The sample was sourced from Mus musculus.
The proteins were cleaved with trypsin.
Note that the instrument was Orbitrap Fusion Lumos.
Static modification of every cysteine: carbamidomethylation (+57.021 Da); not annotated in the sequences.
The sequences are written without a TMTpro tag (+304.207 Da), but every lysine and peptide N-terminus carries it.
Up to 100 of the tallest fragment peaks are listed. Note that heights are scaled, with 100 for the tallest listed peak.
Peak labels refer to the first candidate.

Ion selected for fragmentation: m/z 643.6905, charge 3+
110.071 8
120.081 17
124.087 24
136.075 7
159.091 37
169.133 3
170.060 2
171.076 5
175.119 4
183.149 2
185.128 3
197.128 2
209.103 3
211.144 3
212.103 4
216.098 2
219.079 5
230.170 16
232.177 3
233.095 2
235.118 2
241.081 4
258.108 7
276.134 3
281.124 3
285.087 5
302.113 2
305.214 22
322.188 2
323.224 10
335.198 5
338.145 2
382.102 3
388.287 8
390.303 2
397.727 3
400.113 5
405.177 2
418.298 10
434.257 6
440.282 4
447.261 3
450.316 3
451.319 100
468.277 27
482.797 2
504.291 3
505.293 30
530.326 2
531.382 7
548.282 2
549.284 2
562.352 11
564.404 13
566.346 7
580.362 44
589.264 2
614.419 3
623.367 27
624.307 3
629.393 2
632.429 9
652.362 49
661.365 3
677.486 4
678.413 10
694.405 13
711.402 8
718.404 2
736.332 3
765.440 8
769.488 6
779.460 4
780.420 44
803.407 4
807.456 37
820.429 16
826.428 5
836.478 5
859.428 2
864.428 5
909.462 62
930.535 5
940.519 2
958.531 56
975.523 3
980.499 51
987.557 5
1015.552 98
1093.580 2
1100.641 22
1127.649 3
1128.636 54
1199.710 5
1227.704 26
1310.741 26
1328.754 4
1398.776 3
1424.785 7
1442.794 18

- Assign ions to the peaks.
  [(451.319, "y1"), (566.346, "y2"), (623.367, "y3"), (694.405, "y4"), (765.440, "y5"), (836.478, "y6"), (434.257, "b1"), (505.293, "b2"), (652.362, "b3"), (780.420, "b4"), (909.462, "b5"), (980.499, "b6"), (1093.580, "b7"), (405.177, "int FQE"), (120.081, "immonium F"), (305.214, "tag ion")]

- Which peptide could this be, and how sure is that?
  EAFQEALAAAGDK [near certain, 99%]
Probable second peptide in the scan: YPIEHGIITNWDDMEK (4+), giving y2 580.362, b3 678.413, y3 711.402, b4 807.456, y4 826.428, b8 1227.704, b9 1328.754, b10 1442.794